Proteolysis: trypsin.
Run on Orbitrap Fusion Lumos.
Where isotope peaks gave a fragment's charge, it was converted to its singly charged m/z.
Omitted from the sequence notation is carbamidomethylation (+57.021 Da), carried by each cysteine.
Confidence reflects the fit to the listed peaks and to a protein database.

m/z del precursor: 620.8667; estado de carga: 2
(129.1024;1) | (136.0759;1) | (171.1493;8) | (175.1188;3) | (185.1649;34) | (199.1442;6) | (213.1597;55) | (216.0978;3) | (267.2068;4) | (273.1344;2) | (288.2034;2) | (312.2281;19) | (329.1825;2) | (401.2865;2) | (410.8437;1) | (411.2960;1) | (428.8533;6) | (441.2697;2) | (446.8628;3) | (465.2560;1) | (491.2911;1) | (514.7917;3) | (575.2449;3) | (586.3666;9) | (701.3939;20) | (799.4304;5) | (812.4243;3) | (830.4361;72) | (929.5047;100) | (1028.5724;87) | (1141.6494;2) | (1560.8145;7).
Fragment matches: 175.12 = y1, 288.20 = y2, 401.29 = y3, 586.37 = y5, 701.39 = y6, 830.44 = y7, 929.50 = y8, 465.26 = y8^2, 1028.57 = y9, 514.79 = y9^2, 1141.65 = y10, 213.16 = b2, 312.23 = b3, 411.30 = b4, 812.42 = y7-H2O, 185.16 = a2, 171.15 = internal-VV-CO, 199.14 = internal-VV, 441.27 = internal-LVVE
Best match: VLVVEDNALLR
Match probability: 99%
Modified residues: none | Formula: C55H97N15O17 | Monoisotopic mass: 1239.7187 Da | Precursor mass error: +0.1 ppm | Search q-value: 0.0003